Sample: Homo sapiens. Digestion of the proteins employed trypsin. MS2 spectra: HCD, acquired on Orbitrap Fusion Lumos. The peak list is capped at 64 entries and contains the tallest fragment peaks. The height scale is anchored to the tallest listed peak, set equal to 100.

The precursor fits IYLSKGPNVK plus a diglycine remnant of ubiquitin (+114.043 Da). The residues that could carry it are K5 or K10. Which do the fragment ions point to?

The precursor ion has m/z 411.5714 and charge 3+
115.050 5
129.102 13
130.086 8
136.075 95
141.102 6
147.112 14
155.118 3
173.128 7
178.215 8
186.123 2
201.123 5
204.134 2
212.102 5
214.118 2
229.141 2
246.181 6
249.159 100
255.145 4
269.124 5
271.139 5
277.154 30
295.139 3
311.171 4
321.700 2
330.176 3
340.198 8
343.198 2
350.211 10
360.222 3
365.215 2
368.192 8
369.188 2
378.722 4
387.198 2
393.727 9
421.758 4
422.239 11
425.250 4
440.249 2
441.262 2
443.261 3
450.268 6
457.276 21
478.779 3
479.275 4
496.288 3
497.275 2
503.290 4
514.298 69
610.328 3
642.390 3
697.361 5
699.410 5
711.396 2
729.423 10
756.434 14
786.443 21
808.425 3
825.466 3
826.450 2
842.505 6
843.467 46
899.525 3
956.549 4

The site is K5, that is, IYLSK(+114.04)GPNVK. Localization to K5 is in line with y_1 at 147.112, y_4 at 457.276 and y_5 at 514.298; localization to K10 is not.

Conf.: 99%
What each peak is: 147.112 [y_1], 246.181 [y_2], 360.222 [y_3], 457.276 [y_4], 229.141 [y_4++], 514.298 [y_5], 756.434 [y_6], 378.722 [y_6++], 843.467 [y_7], 422.239 [y_7++], 956.549 [y_8], 478.779 [y_8++], 277.154 [b_2], 129.102 [y_1-H2O], 130.086 [y_1-NH3], 343.198 [y_3-NH3], 440.249 [y_4-NH3], 497.275 [y_5-NH3], 249.159 [a_2], 173.128 [int(LS-CO)], 186.123 [int(NV-CO)], 201.123 [int(LS)], 212.102 [int(PN)], 214.118 [int(NV)], 269.124 [int(GPN)], 311.171 [int(PNV)], 330.176 [int(SK(+114.04))], 368.192 [int(GPNV)], 369.188 [int(SK(+114.04)G-H2O)], 387.198 [int(SK(+114.04)G)], 425.250 [int(LSK(+114.04)-H2O)], 443.261 [int(LSK(+114.04))], 136.075 [imm(Y)]